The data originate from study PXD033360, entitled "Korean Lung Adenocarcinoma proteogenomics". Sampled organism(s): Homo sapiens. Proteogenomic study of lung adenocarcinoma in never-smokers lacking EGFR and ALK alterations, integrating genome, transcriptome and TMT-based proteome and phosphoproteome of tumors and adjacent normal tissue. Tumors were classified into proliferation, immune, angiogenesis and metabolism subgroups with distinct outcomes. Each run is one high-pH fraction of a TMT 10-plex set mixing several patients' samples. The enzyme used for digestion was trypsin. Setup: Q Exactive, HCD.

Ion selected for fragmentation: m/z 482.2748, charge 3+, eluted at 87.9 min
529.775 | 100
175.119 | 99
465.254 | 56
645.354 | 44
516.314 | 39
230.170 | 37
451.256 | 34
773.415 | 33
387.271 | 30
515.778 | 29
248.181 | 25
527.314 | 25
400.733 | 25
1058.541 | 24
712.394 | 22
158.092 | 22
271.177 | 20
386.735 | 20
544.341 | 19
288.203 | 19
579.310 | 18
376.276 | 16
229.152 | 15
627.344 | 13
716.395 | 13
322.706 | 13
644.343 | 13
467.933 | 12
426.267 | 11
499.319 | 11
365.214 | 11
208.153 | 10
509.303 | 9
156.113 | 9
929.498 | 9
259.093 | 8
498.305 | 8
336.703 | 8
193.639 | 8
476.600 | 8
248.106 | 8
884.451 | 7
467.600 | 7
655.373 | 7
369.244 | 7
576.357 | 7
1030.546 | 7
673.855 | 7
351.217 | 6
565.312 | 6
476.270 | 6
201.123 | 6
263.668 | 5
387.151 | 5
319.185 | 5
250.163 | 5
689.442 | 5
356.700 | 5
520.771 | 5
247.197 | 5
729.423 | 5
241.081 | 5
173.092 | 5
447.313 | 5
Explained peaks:
| m/z | ion |
|---|---|
| 158.092 | y(1)-NH3 |
| 175.119 | y(1) |
| 193.639 | b(1)²⁺ |
| 230.170 | cleaved tag |
| 241.081 | int(EE-H2O) |
| 259.093 | int(EE) |
| 263.668 | b(3)-H2O²⁺ |
| 271.177 | y(2)-NH3 |
| 288.203 | y(2) |
| 336.703 | b(4)²⁺ |
| 356.700 | b(5)-NH3²⁺ |
| 365.214 | b(5)²⁺ |
| 387.151 | int(GAEE) |
| 387.271 | y(3) |
| 400.733 | b(6)²⁺ |
| 426.267 | b(2)-NH3 |
| 465.254 | b(7)²⁺ |
| 476.270 | precursor-H2O³⁺ |
| 476.600 | precursor-NH3³⁺ |
| 498.305 | y(4)-H2O |
| 516.314 | y(4) |
| 520.771 | b(8)-H2O²⁺ |
| 527.314 | b(3)-NH3 |
| 529.775 | b(8)²⁺ |
| 544.341 | b(3) |
| 579.310 | b(9)²⁺ |
| 627.344 | y(5)-H2O |
| 645.354 | y(5) |
| 655.373 | b(4)-NH3 |
| 712.394 | b(5)-NH3 |
| 716.395 | y(6) |
| 729.423 | b(5) |
| 773.415 | y(7) |
| 884.451 | y(8)-NH3 |
| 929.498 | b(7) |
| 1030.546 | a(8) |
| 1058.541 | b(8) |
Proposed peptide: (tmt)-RGTQGAEEVLR (0.99)
Monoisotopic mass: 1443.7997 Da
Mass error: +2.0 ppm
From protein: Plectin (PLEC, Q15149)
Location: 1233-1243
Organism: Homo sapiens
Measured neutral mass: 1443.803 Da
Termini: one end was not made by the enzyme